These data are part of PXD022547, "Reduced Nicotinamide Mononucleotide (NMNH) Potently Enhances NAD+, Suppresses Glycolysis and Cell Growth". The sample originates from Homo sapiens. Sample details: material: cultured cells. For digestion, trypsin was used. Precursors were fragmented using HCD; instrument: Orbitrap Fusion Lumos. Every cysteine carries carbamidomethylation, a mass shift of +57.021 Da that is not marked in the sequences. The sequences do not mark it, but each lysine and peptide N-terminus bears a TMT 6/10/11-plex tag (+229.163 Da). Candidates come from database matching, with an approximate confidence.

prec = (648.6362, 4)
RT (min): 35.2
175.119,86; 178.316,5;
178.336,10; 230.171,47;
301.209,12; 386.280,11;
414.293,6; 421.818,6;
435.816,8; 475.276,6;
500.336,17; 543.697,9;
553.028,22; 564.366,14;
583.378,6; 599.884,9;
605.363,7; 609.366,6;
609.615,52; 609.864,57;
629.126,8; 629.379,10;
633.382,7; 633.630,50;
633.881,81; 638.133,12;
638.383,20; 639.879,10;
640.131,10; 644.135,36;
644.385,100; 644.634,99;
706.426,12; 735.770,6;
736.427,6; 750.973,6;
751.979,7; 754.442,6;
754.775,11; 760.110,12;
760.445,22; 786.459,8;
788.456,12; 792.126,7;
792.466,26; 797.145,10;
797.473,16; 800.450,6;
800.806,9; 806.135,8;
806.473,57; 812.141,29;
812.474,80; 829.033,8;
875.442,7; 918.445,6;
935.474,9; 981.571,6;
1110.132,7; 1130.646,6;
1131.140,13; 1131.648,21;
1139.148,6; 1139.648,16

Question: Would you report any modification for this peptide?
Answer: No, nothing to report.

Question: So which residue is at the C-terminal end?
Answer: Arginine (R)

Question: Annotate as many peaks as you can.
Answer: 175.12: y1 +R; 475.28: y4 +SGR; 935.47: y8; 301.21: b1 +A; 414.29: b2 +I; 386.28: b3++ +K; 435.82: b4++ +V; 500.34: b5++ +E; 564.37: b6++ +Q; 599.88: b7++ +A; 829.03: b9++ +TK; 553.03: b9+++; 706.43: b13+++; 754.44: b15+++ +SG; 806.47: b16+++ +R; 918.45: y8-NH3; 644.14: p-H2O++++; 644.39: p-NH3++++; 230.17: cleaved tag; 644.63: p-NH3++++ 13C; 754.78: b15+++ 13C

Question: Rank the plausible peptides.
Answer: AIKVEQATKPSFESGRR
Estimated probability: 0.99
Next best: none

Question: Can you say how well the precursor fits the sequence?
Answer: Since the calculated m/z is 648.6364, the error works out to -0.3 ppm.